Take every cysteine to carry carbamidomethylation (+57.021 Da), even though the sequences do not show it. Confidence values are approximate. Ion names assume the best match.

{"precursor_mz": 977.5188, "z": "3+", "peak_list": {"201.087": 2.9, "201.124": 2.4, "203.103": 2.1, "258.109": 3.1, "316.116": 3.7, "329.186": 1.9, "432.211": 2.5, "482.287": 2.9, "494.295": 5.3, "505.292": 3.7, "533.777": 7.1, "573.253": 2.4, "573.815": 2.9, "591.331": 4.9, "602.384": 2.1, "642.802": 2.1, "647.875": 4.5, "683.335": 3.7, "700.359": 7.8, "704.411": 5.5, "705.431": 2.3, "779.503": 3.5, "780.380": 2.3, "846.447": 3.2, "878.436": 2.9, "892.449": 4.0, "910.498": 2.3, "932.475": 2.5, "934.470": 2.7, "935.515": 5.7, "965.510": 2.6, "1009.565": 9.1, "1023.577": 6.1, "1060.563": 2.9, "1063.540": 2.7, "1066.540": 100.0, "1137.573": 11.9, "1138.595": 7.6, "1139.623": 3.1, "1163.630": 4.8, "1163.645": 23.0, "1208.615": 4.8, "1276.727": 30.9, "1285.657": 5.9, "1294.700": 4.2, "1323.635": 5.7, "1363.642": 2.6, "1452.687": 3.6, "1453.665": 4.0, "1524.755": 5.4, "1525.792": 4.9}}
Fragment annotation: 494.295 = y(4); 1066.540 = y(10); 533.777 = y(10)++; 1137.573 = y(11); 1208.615 = y(12); 1323.635 = y(13); 1452.687 = y(14); 700.359 = b(6); 910.498 = b(8); 1009.565 = b(9); 505.292 = b(9)++; 591.331 = b(11)++; 647.875 = b(12)++; 704.411 = b(13)++; 683.335 = b(6)-NH3; 780.380 = b(7)-NH3; 1163.645 = b(11)-H2O; 1276.727 = b(12)-H2O; 201.087 = int. AE; 258.109 = int. DAA; 316.116 = int. AED; 573.253 = int. PSSTAE
Candidates:
1. LAESQK(+43.01)PLVATLLAEDAAPSSTAEAYLK: outside chance
2. (+43.01)-LAESQKPLVATLLAEDAAPSSTAEAYLK: outside chance
Neutral mass: 2929.535 Da

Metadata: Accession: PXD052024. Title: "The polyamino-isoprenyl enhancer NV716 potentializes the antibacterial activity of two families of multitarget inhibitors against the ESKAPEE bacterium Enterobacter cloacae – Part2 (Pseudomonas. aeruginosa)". The biological material was derived from Pseudomonas aeruginosa BWHPSA046. Lysate (1 mg/mL) incubated with CyC32yne 200 µM or DMSO overnight; click reaction with desthiobiotin-PEG3-azide; acetone precipitation; streptavidin enrichment; in-gel trypsin digestion; nanoLC-MS/MS on Q Exactive Plus (HCD). Conditions of this sample: strain: PAO1; material: total cell lysate; extract: streptavidin enrichment of desthiobiotin-clicked proteins. The digestion used trypsin. Recorded on Q Exactive Plus. Processing: isotope clusters collapsed and converted to charge 1; other peaks left as measured.